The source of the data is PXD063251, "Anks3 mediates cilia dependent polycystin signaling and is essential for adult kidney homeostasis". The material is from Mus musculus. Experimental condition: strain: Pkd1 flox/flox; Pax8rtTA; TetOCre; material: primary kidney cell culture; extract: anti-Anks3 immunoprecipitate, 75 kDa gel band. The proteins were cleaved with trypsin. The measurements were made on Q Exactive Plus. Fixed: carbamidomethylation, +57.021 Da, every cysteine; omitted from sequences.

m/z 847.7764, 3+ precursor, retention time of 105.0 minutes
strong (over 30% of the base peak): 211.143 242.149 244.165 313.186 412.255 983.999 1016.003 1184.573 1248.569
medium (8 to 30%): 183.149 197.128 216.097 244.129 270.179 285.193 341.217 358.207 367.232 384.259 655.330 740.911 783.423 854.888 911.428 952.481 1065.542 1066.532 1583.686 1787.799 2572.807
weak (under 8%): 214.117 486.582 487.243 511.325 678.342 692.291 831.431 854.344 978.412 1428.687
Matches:
1) AAVAVVPLLSEDKPVTM(+15.99)SETENPK (90%)
PTMs: oxidation on M17
Chemical formula: C110H185N27O39S
Matched intensity: 80%
Observed mass: 2540.307 Da
Labelled peaks: [(313.19, "b4"), (412.26, "b5"), (242.15, "b3"), (1016.00, "y18^2+"), (1248.57, "y11"), (984.00, "y18-CH4SO^2+"), (244.17, "y2"), (1184.57, "y11-CH4SO"), (211.14, "int(PL)"), (341.22, "int(AVAV)"), (1065.54, "y19^2+"), (655.33, "int(PLLSED)"), (270.18, "int(VAV)"), (384.26, "a5"), (197.13, "int(VP)"), (285.19, "a4"), (367.23, "int(AVVP)"), (183.15, "int(PL-CO)"), (358.21, "y3"), (244.13, "y4^2+"), (511.33, "b6")]